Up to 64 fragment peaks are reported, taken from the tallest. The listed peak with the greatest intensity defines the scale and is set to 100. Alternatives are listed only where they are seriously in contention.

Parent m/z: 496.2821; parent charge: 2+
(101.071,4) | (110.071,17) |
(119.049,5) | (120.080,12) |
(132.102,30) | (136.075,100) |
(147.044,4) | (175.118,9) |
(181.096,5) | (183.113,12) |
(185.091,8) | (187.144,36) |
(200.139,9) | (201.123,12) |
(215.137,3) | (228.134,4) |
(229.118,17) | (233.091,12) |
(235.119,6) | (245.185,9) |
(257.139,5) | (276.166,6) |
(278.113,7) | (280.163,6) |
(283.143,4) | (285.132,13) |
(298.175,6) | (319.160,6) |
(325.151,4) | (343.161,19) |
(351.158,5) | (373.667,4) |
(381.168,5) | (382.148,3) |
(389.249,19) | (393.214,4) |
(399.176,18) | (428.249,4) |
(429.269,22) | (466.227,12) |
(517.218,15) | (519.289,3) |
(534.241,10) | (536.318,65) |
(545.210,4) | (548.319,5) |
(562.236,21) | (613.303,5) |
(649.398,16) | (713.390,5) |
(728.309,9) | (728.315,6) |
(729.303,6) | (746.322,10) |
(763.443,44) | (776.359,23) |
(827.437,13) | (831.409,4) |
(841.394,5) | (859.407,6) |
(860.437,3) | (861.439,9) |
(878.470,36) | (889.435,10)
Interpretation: LDNIFLTR (confidence 99%)
Mods: none; Elemental formula: C45H74N12O13; Calculated monoisotopic mass: 990.5498 Da; Error: -0.2 ppm; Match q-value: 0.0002; Observed mass: 990.550 Da; Residues whose order the peaks leave open: none
Peak labels:
120.080 → imm. F
175.118 → y1+
201.123 → a2+
229.118 → b2+
276.166 → y2+
325.151 → b3-H2O+
343.161 → b3+
389.249 → y3+
519.289 → y4-NH3+
536.318 → y4+
649.398 → y5+
763.443 → y6+
861.439 → y7-NH3+
878.470 → y7+

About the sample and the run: Cleaved with trypsin. MS used: Orbitrap Fusion Lumos.